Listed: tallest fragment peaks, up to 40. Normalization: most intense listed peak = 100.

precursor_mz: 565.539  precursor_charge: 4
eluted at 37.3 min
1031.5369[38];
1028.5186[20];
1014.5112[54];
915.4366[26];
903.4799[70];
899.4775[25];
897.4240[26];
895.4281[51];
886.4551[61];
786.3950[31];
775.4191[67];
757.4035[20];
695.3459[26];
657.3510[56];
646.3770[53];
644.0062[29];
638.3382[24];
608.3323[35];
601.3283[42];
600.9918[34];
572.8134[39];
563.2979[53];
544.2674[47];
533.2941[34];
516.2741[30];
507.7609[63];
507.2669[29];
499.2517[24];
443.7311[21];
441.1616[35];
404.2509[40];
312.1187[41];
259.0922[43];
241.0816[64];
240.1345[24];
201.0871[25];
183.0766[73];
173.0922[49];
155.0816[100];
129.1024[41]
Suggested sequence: EAEELARNMAIQQELEKEK
How sure: firm
Modified residues: none | Elemental formula: C94H159N27O35S | Theoretical neutral mass: 2258.1213 Da | Bonds covered: 12 of 18 | From protein: STAM-binding protein (STAMBP, O95630) | Residues: 128-146 | Neutral mass: 2258.127 Da
Marked peaks:
b(2)-H2O: 183.0766
y(7): 903.4799
y(6): 775.4191
internal EE-H2O: 241.0816
y(8)-NH3(2+): 507.7609
y(7)-NH3: 886.4551
y(8)-NH3: 1014.5112
y(5): 646.3770
y(14)(3+): 563.2979
b(8)-H2O: 895.4281
a(2): 173.0922
internal EE: 259.0922
y(15)(3+) M+1: 601.3283
y(1)-H2O: 129.1024
b(3)-H2O: 312.1187
y(3): 404.2509
y(9)(2+): 572.8134
y(8): 1031.5369
b(4)-H2O: 441.1616
y(10)(2+): 608.3323
y(15)(3+): 600.9918
y(4): 533.2941
y(8)(2+): 516.2741
y(8)-H2O(2+): 507.2669
y(16)(3+): 644.0062
b(2): 201.0871
internal IQQE: 499.2517
y(7)-NH3(2+): 443.7311
y(6)-H2O: 757.4035

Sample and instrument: organism=Homo sapiens. Digestion protease: trypsin. The spectra were recorded with HCD fragmentation.